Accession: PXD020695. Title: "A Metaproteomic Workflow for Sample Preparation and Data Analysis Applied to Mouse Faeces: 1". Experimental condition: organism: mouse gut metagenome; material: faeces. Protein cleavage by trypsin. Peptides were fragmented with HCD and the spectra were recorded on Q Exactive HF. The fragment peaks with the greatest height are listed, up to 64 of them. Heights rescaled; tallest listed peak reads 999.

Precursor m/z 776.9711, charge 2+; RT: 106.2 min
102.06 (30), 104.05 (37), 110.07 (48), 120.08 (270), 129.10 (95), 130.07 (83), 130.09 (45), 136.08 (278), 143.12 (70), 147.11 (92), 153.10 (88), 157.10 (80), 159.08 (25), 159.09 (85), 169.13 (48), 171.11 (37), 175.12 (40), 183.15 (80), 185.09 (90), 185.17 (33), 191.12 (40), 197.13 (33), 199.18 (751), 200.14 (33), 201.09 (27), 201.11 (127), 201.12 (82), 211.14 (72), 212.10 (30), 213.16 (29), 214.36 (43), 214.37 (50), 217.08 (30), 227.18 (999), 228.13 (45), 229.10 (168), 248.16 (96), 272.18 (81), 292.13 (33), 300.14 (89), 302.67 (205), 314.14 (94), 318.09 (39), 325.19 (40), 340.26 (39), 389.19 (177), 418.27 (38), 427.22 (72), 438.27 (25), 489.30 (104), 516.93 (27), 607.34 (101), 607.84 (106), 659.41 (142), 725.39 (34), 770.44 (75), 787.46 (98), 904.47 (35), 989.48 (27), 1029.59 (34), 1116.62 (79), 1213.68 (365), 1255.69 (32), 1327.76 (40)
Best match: IIIPSEIQGIAGLTK 99%
PTMs: none
Formula: C71H125N17O21
Calculated mass: 1551.9236 Da
Mass error: +2.6 ppm
Share of listed intensity explained: 60%
Bonds covered: 10 of 14
Order not shown by the fragments: E6-I7, G9-I10, G12-L13
Interpreted peaks: 147.11: y(1), 248.16: y(2), 418.27: y(4), 489.30: y(5), 659.41: y(7), 787.46: y(8), 1029.59: y(10), 1116.62: y(11), 1213.68: y(12), 607.34: y(12)++, 227.18: b(2), 340.26: b(3), 129.10: y(1)-H2O, 130.09: y(1)-NH3, 770.44: y(8)-NH3, 199.18: a(2), 143.12: int GI-CO, 157.10: int PS-CO, 171.11: int GI, 183.15: int IP-CO, 185.09: int PS, 211.14: int IP, 217.08: int SE, 314.14: int PSE, 427.22: int IPSE, 102.06: imm. E, 607.84: y(12)++ 13C